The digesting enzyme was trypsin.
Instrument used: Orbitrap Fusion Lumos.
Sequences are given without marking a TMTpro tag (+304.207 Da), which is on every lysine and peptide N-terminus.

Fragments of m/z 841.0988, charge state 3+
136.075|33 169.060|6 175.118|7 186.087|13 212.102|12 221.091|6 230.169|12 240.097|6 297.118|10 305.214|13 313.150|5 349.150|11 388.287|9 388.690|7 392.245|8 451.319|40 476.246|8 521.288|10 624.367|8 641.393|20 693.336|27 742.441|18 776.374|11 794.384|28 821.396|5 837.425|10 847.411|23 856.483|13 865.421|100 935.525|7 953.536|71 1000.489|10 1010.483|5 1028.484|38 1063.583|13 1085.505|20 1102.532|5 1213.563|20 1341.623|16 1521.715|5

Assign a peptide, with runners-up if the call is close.
SEGDTAYGQQVQPNTW(+3.99)K
ID confidence: strong
Other candidates: nothing close

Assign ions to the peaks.
865.421 (b6), 953.536 (y5), 451.319 (y1), 1028.484 (b7), 136.075 (imm(Y)), 794.384 (b5), 693.336 (b4), 847.411 (b6-18), 641.393 (y2), 1213.563 (b9), 1085.505 (b8), 742.441 (y3), 1341.623 (b10), 305.214 (cleaved tag), 186.087 (GQ internal), 1063.583 (y6-18), 856.483 (y4), 212.102 (PN internal), 776.374 (b5-18), 349.150 (YGQ internal), 837.425 (a6), 1000.489 (a7), 521.288 (b2), 392.245 (b1), 624.367 (y2-17), 935.525 (y5-18), 221.091 (YG internal), 313.150 (PNT internal)